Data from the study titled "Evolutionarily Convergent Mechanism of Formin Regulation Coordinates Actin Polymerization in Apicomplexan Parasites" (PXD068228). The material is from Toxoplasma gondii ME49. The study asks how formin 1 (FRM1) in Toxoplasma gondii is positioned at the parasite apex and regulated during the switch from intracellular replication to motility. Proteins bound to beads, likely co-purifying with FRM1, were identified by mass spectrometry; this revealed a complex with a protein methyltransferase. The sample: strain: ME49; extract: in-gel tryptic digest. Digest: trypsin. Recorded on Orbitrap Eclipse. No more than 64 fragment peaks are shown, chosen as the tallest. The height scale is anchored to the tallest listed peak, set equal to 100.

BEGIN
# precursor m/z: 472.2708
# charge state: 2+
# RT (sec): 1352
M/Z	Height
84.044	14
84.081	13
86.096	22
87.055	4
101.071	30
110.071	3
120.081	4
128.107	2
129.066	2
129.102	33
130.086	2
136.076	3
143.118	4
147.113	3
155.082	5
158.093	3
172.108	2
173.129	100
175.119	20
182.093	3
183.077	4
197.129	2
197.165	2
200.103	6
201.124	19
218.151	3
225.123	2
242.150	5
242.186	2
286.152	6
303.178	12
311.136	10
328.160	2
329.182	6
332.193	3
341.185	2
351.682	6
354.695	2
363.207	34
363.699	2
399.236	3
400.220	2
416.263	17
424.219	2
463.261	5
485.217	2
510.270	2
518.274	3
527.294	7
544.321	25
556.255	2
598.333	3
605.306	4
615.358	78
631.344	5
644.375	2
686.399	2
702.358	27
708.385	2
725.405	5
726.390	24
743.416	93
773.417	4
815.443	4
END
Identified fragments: 147.113 is y1, 218.151 is y2, 332.193 is y3, 518.274 is y4, 605.306 is y5, 702.358 is y6, 351.682 is y6++, 815.443 is y7, 242.186 is b2, 726.390 is b6, 363.699 is b6++, 129.102 is y1-H2O, 130.086 is y1-NH3, 201.124 is y2-NH3, 708.385 is b6-H2O, 354.695 is b6-H2O++, 84.081 is imm K-NH3, 86.096 is imm L/I, 87.055 is imm N
Top candidate: KLPSWNAK
Estimated confidence: near certain
Molecular formula: C44H70N12O11
Mass error: -1.8 ppm
Explained intensity: 25%
Bond coverage: 7 of 7
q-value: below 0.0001